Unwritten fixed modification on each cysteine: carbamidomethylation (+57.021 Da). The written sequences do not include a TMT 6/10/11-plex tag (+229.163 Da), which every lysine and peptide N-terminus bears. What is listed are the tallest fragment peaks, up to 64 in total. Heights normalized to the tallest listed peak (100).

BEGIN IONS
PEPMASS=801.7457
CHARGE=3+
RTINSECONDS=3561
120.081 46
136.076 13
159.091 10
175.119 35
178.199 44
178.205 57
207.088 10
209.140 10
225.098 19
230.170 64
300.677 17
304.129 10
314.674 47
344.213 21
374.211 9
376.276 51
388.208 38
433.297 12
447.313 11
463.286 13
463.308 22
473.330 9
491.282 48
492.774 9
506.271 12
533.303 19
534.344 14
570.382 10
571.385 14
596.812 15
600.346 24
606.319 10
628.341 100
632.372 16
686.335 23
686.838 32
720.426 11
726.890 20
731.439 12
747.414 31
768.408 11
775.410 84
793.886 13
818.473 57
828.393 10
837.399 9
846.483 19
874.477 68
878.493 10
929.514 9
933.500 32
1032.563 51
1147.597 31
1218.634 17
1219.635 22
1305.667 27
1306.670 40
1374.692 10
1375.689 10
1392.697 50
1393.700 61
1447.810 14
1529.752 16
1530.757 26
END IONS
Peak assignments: [(120.081, "immonium F"), (175.119, "y1"), (207.088, "internal HS-18"), (225.098, "internal HS"), (230.170, "tag ion"), (314.674, "b3^2+"), (344.213, "b1"), (388.208, "b4^2+"), (463.286, "a2"), (491.282, "b2"), (506.271, "b6^2+"), (533.303, "y5"), (600.346, "a3"), (628.341, "b3"), (632.372, "y6"), (686.335, "b10^2+"), (686.838, "b10^2+ isotope"), (731.439, "y7"), (747.414, "a4"), (775.410, "b4"), (818.473, "y8"), (828.393, "b13-17^2+"), (846.483, "a5"), (874.477, "b5"), (933.500, "y9"), (1032.563, "y10"), (1147.597, "y11"), (1218.634, "y12"), (1219.635, "y12 isotope"), (1305.667, "y13"), (1306.670, "y13 isotope"), (1374.692, "y14-18"), (1375.689, "y14-18 isotope"), (1392.697, "y14"), (1393.700, "y14 isotope"), (1529.752, "y15"), (1530.757, "y15 isotope")]
Top candidate: NFHFVHSSADVDSVVSGTLR
Confidence: 0.99
Modified residues: only the fixed ones
Monoisotopic mass: 2402.2182 Da
Precursor mass error: -1.2 ppm
Intensity explained: 74%
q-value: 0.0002
Species: Mus musculus
Neutral mass: 2402.215 Da
Order taken from the database: S16-L19

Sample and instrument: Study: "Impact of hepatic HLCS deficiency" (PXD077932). Derived from Mus musculus. The protease used was trypsin. Instrument and fragmentation method: Orbitrap Fusion Lumos, HCD.